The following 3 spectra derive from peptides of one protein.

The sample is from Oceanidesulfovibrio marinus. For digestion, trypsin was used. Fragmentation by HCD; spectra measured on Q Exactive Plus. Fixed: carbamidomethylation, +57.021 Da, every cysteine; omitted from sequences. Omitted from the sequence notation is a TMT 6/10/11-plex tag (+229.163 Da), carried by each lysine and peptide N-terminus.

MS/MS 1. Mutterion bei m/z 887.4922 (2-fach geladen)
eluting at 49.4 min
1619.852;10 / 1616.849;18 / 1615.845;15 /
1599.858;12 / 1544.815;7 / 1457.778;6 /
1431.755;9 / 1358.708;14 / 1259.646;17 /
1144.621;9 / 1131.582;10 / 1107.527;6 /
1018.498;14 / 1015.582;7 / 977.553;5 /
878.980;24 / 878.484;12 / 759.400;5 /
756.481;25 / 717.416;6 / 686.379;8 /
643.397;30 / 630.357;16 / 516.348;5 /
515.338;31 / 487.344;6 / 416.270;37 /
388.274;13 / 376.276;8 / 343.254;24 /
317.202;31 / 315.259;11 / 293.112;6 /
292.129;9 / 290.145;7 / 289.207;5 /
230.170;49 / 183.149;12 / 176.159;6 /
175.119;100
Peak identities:
175.119: y1
230.170: tag ion
289.207: a1
290.145: y2
317.202: b1
388.274: a2
416.270: b2
487.344: a3
515.338: b3
630.357: y5
643.397: b4
756.481: b5
759.400: y6
878.484: p-H2O++
878.980: p-NH3++
1015.582: b7
1018.498: y8
1131.582: y9
1144.621: b8
1259.646: y10
1358.708: y11
1457.778: y12
1599.858: b12
Top hit: SVVQLMQENLIDR
Posterior probability: 0.99

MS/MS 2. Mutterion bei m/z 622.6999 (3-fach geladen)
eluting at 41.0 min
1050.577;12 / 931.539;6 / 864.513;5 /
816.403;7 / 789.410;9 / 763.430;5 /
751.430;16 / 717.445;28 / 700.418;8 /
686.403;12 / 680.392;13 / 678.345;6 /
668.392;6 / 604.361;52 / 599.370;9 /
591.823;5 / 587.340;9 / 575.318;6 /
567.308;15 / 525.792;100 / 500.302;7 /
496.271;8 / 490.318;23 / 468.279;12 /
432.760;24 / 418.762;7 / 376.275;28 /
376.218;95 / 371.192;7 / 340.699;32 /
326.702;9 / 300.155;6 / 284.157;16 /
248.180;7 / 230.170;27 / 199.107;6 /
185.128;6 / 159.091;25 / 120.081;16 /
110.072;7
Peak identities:
110.072: H immonium
185.128: internal AL
230.170: tag ion
284.157: b3++
300.155: internal LAD
340.699: b4++
371.192: internal ALAD
376.218: b5++
376.275: y1
432.760: b6++
468.279: b7++
490.318: y2
496.271: b2
525.792: b8++
567.308: b3
587.340: y3-NH3
604.361: y3
680.392: b4
700.418: y4-NH3
717.445: y4
751.430: b5
864.513: b6
931.539: y6
1050.577: b8
Top hit: EHALALADVLNNK
Posterior probability: 0.99

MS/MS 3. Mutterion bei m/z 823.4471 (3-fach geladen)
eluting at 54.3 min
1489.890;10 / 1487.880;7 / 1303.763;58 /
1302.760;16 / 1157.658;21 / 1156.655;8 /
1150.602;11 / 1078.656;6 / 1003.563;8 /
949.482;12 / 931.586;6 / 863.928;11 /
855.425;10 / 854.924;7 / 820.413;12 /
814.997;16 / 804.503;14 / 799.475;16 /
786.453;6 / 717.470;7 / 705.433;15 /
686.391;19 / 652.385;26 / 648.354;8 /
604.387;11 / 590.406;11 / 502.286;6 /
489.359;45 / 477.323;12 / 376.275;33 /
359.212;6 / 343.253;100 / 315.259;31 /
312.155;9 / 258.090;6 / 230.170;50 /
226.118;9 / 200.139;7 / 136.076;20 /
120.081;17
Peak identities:
120.081: F immonium
230.170: tag ion
359.212: b1
376.275: y1
477.323: y2
590.406: y3
686.391: b4
705.433: y4
799.475: b5
804.503: y5
1003.563: b7
1150.602: b8
Top hit: EDLVIFGM(ox)PCTGVVDLTK
Posterior probability: 0.99
Another precursor seems to contribute: LPQFNVIDLK [z=2] - y2 489.359, y3 604.387, y4 717.470, b8 1156.655, y9 1302.760

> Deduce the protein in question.
4Fe-4S dicluster domain-containing protein (DQK91_21730, A0A6P1ZAH7).

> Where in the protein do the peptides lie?
SVVQLMQENLIDR (80-92), EDLVIFGMPCTGVVDLTK (93-110), EHALALADVLNNK (139-151).

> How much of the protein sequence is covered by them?
Sequence coverage is 14% (44 of 319 residues).